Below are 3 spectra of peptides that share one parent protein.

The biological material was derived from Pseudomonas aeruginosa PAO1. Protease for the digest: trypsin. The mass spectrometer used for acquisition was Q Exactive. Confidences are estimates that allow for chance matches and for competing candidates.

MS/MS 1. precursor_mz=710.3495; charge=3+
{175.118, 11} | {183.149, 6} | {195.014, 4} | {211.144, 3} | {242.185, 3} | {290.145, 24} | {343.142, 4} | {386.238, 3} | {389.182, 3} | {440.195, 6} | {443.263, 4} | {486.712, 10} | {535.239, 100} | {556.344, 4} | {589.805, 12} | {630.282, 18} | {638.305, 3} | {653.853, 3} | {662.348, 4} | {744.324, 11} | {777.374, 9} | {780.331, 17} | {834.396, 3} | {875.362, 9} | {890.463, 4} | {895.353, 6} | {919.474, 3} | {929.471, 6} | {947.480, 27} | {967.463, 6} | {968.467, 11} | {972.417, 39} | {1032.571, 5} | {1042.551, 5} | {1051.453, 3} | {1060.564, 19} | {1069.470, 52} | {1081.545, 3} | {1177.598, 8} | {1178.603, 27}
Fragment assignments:
ion	m/z
y1	175.12
y2	290.15
y5	630.28
y6	744.32
y7	875.36
y8	972.42
y8^2	486.71
y9	1069.47
y9^2	535.24
b4	386.24
b6	662.35
b7	777.37
b8	890.46
b9	947.48
b10	1060.56
y9-H2O	1051.45
b9-H2O	929.47
b10-H2O	1042.55
a10	1032.57
internal-LP-CO	183.15
internal-LP	211.14
internal-KL	242.19
internal-PMN	343.14
internal-PPMN	440.20
Plausible peptides:
#1 SGKLFEDIGLPPMNPQDDR	99%

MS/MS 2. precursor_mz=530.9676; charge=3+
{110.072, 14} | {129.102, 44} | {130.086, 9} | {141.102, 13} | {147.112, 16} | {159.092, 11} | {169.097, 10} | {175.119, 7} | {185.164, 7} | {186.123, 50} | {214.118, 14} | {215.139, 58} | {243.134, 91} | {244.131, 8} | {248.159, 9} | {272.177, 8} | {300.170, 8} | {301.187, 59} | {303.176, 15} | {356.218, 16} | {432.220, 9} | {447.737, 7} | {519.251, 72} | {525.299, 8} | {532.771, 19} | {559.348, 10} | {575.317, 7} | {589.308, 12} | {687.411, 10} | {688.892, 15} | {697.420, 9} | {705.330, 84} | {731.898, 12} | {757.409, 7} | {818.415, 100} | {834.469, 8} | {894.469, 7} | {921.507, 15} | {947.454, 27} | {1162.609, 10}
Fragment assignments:
ion	m/z
y1	147.11
y3	301.19
y7	757.41
y8	894.47
y8^2	447.74
y14^2	731.90
b7	697.42
b10^2	532.77
b11^2	589.31
y1-H2O	129.10
y1-NH3	130.09
y2-H2O	186.12
imm(H)	110.07
Plausible peptides:
#1 KPTGTLVHDDLLPGK	99%

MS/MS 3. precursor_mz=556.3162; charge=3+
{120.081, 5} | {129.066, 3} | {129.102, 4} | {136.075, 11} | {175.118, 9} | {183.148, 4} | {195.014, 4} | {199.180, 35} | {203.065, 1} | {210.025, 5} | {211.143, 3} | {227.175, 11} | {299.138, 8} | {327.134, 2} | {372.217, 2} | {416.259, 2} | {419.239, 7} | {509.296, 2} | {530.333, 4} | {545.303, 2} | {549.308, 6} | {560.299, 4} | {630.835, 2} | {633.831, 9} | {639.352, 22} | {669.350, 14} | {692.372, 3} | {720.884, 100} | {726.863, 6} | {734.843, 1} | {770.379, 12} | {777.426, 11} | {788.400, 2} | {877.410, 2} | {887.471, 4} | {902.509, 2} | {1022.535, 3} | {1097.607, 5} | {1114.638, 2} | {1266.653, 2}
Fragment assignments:
ion	m/z
y1	175.12
y3	419.24
y8^2	509.30
y9	1114.64
y10^2	639.35
y11^2	720.88
y12^2	777.43
b2	227.18
y6-NH3	788.40
y7-NH3	887.47
y9-NH3	1097.61
y9-NH3^2	549.31
y10-NH3^2	630.84
a2	199.18
internal-PL-CO	183.15
internal-PL	211.14
internal-YY-CO	299.14
internal-YY	327.13
imm(F)	120.08
imm(Y)	136.08
Plausible peptides:
#1 LIYYPLVTREPFR	99%

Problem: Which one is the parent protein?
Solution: Ferredoxin--NADP reductase (fpr, Q9HYK7).

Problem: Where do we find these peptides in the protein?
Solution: KPTGTLVHDDLLPGK (94-108), LIYYPLVTREPFR (174-186), SGKLFEDIGLPPMNPQDDR (197-215).

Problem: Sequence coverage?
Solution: 18% of the protein: 47 of 258 residues.